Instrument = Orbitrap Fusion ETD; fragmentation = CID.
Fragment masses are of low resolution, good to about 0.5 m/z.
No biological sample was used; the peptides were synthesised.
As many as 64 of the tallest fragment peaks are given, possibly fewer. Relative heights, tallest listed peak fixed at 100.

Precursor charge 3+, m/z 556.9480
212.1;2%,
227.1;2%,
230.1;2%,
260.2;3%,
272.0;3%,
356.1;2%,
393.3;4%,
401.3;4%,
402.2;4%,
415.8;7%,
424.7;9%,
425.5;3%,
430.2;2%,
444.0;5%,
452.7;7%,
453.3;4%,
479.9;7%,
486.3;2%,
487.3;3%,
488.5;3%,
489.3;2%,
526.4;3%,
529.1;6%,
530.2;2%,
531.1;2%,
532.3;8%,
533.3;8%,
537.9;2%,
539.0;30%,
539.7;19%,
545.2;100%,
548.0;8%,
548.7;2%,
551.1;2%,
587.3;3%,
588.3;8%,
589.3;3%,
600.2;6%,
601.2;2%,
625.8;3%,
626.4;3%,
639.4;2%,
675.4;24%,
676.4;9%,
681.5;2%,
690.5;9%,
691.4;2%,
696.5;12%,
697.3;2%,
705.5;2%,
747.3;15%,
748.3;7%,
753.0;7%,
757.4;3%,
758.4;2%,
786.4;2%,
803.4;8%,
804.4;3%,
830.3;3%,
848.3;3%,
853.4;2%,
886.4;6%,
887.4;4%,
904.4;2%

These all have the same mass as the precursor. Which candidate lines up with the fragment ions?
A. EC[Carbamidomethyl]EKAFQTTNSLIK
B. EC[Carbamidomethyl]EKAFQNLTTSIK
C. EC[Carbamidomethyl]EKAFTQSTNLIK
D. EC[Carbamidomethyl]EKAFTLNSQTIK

Choice C, EC[Carbamidomethyl]EKAFTQSTNLIK. The matched b and y ions number 9 for A, 7 for B, 12 for C and 10 for D.

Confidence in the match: confident
Peak annotations: 260.2 = y2, 272.0 = b2-H2O, 402.2 = y7^2, 424.7 = b7-H2O^2, 452.7 = y8^2, 487.3 = y4, 526.4 = y9^2, 588.3 = y5, 589.3 = y5+i, 600.2 = b5-H2O, 601.2 = b5-H2O+i, 625.8 = y11^2, 675.4 = y6, 676.4 = y6+i, 690.5 = y12^2, 696.5 = b12-H2O^2, 747.3 = b6-H2O, 803.4 = y7, 804.4 = y7+i, 904.4 = y8